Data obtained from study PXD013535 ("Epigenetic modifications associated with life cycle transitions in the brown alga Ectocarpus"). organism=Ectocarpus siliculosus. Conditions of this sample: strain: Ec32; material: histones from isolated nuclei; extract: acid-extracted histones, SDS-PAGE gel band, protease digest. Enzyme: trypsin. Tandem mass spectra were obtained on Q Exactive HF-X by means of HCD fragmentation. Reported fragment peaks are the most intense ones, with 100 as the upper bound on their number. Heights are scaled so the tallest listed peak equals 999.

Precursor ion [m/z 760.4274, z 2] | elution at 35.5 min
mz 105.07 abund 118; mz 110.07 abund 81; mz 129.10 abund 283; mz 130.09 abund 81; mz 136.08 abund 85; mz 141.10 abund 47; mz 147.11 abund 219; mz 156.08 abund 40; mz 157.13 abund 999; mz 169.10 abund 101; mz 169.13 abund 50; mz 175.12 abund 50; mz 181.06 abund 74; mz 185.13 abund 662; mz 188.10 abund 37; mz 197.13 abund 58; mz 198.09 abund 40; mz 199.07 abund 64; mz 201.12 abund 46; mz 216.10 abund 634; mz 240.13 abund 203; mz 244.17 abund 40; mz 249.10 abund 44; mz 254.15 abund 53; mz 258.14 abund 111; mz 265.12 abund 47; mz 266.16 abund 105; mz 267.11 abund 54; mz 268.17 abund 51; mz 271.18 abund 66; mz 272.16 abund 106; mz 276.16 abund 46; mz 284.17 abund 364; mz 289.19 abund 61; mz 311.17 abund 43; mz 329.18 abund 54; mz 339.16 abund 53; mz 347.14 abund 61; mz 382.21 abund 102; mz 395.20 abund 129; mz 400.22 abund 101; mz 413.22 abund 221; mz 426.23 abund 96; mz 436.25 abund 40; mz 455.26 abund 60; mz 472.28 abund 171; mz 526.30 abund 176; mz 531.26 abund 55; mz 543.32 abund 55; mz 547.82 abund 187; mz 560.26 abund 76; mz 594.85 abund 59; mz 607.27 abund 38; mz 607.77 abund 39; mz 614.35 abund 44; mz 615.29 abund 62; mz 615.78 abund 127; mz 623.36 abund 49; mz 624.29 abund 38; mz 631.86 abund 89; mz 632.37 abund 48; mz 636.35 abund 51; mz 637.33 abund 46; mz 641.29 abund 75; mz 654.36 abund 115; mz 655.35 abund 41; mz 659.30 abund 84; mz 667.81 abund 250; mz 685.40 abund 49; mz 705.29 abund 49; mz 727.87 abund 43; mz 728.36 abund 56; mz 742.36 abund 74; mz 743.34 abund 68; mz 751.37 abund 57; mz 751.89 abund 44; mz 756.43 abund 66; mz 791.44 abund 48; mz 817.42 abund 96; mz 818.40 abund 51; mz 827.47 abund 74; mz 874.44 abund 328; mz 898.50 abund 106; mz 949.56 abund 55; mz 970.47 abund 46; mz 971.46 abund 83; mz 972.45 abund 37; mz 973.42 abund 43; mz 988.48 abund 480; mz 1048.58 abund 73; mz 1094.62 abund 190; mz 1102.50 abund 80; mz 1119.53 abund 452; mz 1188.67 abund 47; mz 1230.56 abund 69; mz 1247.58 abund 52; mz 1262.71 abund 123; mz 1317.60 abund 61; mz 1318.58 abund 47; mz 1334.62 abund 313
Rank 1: KEPAPVAAAAAAPVEK
Match confidence: 99%
Monoisotopic mass: 1518.8406 Da
Precursor error: -0.2 ppm
Intensity explained: 20%
Cleavages seen: 11 of 15
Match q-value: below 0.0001
Protein match: Uncharacterized protein (Esi_0311_0009, D7FWQ9)
Taxon: Ectocarpus siliculosus
Ion assignments:
- 147.11: y1
- 276.16: y2
- 472.28: y4
- 543.32: y5
- 614.35: y6
- 685.40: y7
- 756.43: y8
- 827.47: y9
- 898.50: y10
- 1094.62: y12
- 547.82: y12++
- 1262.71: y14
- 631.86: y14++
- 258.14: b2
- 426.23: b4
- 1048.58: b12
- 129.10: y1-H2O
- 130.09: y1-NH3
- 623.36: y14-NH3++
- 240.13: b2-H2O
Probable second peptide in the scan: AISQMNGYQIEHK/2 at m/z 759.87, with b2 185.13, b3 272.16, y2 284.17, b4 400.22, y3 413.22, y4 526.30, b5 531.26, y5 654.36, y6 817.42, y7 874.44, y8 988.48, y9 1119.53, y10 1247.58, y11 1334.62